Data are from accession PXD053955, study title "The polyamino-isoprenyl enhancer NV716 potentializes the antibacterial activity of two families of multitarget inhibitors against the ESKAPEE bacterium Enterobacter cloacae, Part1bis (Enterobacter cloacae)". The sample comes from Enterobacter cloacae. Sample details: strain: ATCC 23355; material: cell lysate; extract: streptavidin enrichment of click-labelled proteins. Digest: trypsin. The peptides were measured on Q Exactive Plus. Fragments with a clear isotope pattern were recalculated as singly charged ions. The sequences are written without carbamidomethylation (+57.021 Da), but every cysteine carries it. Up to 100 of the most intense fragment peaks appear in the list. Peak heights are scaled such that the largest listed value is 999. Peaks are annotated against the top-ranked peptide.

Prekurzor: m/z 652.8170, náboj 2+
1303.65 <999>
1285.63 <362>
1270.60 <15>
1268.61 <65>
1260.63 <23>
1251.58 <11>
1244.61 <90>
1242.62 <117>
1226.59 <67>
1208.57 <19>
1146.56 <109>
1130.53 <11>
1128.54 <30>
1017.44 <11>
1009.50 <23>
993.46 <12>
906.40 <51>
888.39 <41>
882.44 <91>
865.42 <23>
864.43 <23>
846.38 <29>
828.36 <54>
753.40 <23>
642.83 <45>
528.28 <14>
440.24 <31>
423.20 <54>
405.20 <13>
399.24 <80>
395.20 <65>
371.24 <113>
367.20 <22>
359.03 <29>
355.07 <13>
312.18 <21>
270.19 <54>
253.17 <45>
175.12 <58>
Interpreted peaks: 175.12 y1+ +R, 312.18 y2+ +H, 440.24 y3+ +Q, 906.40 y7+, 270.19 b2+ +LR, 399.24 b3+ +E, 528.28 b4+ +E, 993.46 b8+, 888.39 y7-H2O+, 1017.44 y8-H2O+, 253.17 b2-NH3+, 371.24 a3+
Potential peptides: {"LREEIAEQHR, carrying an aluminium ion in place of three protons (+23.958 Da) at an undetermined site": 0.90}
Observed mass: 1303.619 Da